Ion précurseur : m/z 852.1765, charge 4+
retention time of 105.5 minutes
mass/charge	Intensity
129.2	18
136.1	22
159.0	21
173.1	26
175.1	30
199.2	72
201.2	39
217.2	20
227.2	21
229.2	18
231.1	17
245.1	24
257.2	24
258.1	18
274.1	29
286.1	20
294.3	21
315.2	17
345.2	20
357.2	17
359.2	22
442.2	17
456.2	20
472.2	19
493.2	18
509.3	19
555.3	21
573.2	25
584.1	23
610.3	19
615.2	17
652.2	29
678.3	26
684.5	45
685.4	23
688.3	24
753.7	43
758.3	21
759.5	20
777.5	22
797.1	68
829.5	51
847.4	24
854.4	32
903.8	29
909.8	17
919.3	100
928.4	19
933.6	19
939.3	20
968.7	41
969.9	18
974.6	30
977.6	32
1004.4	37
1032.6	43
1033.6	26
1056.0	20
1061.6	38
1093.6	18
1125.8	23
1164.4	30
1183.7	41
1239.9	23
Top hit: AEASDVANAVLDGADAVMLSGETSVGKYPLEAVR (99%)
Molecular formula: C145H237N39O53S
Calculated monoisotopic mass: 3404.6770 Da
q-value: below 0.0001
Taxon: Mycolicibacterium smegmatis
Peak assignments: 136.1 -> immonium Y | 173.1 -> a2 or y3(2+) | 175.1 -> y1 | 201.2 -> b2 | 257.2 -> y2-NH3 | 274.1 -> y2 | 294.3 -> y5(2+) | 345.2 -> y3 | 359.2 -> b4 | 456.2 -> b5-H2O or y4-H2O | 555.3 -> b6-H2O | 573.2 -> b6 | 684.5 -> y6 | 685.4 -> y6 M+1 | 753.7 -> y14(2+) | 758.3 -> b8 | 797.1 -> y15(2+) | 829.5 -> b9 | 847.4 -> y7 | 919.3 -> y17(2+) | 928.4 -> b10 | 968.7 -> y18(2+) | 1004.4 -> y19(2+) | 1032.6 -> y9 | 1033.6 -> y9 M+1 | 1061.6 -> y20(2+) | 1125.8 -> y22(2+) | 1239.9 -> y24(2+)

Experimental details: The sample material stems from Mycolicibacterium smegmatis. Protein cleavage by trypsin. Mass spectrometer used: Orbitrap Fusion. Fragment m/z values are accurate only to about 0.5.